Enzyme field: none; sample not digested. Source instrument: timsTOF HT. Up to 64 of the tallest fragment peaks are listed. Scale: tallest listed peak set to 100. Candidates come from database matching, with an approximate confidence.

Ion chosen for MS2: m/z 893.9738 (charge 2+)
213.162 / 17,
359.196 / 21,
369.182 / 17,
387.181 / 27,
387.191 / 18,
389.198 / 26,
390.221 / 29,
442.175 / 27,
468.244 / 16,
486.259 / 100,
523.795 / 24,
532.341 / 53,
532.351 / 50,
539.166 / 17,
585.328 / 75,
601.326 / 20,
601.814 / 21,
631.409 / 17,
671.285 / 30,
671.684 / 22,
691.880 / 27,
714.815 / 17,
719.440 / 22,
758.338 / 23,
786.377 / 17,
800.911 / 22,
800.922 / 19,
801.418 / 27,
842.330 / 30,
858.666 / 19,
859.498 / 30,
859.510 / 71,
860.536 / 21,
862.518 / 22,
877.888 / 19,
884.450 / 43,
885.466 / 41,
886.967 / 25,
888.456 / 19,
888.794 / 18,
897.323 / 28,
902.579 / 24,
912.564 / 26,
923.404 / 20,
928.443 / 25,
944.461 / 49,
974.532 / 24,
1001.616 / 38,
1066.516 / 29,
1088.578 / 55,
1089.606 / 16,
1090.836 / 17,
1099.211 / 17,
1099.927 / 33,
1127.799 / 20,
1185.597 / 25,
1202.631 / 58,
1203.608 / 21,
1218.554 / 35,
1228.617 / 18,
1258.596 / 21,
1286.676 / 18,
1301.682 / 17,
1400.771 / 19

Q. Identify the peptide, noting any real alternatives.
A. SVAEVVNNDPMVGSKLK
Match confidence: 99%
Other contenders: none in contention

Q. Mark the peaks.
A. 486.26 b5, 585.33 b6, 859.51 y8, 1202.63 y11, 1088.58 y10, 532.34 y5, 885.47 p-NH3^2, 691.88 y13-H2O^2, 801.42 y15^2 13C, 928.44 b9, 1185.60 y11-NH3, 974.53 y9, 601.81 y11^2, 359.20 a4, 800.92 y15^2, 1400.77 y13, 387.19 b4, 1301.68 y12, 631.41 y6, 369.18 b4-H2O, 468.24 b5-H2O